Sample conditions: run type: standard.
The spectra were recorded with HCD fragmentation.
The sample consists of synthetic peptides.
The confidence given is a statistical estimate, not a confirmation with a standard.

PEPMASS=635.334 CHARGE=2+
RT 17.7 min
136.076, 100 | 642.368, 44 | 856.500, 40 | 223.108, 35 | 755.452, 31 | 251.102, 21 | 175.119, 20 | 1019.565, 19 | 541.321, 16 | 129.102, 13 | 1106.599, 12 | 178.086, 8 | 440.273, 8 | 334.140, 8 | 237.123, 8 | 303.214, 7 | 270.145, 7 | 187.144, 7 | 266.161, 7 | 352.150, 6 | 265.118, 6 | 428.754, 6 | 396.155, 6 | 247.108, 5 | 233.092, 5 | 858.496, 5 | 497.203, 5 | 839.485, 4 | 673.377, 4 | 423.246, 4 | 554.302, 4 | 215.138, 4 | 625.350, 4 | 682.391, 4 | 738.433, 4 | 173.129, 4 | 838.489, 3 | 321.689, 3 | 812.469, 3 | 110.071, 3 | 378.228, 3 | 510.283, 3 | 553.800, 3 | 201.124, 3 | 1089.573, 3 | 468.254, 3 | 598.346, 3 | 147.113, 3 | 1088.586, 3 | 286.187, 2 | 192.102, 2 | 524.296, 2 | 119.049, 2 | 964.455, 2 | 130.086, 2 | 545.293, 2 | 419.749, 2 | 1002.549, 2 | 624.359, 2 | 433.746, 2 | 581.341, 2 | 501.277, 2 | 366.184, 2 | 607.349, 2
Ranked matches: {"YSYTLTTHKR": "99%"}
Matched intensity: 85%
Cleavages seen: 9 of 9
Observed mass: 1268.653 Da
Annotated peaks:
mz,ion
175.119,y1
303.214,y2
440.273,y3
541.321,y4
642.368,y5
321.689,y5(2+)
755.452,y6
378.228,y6(2+)
856.500,y7
428.754,y7(2+)
1019.565,y8
510.283,y8(2+)
1106.599,y9
553.800,y9(2+)
251.102,b2
286.187,y2-17
423.246,y3-17
524.296,y4-17
624.359,y5-18
738.433,y6-17
838.489,y7-18
419.749,y7-18(2+)
501.277,y8-18(2+)
1088.586,y9-18
1089.573,y9-17
545.293,y9-17(2+)
233.092,b2-18
396.155,b3-18
497.203,b4-18
223.108,a2
187.144,TL-28 internal
215.138,TL internal
237.123,YT-28 internal
247.108,YT-18 internal
265.118,YT internal
266.161,HK internal
334.140,SYT-18 internal
352.150,SYT internal
468.254,TTHK internal
110.071,immonium H
136.076,immonium Y
554.302,y9(2+) 13C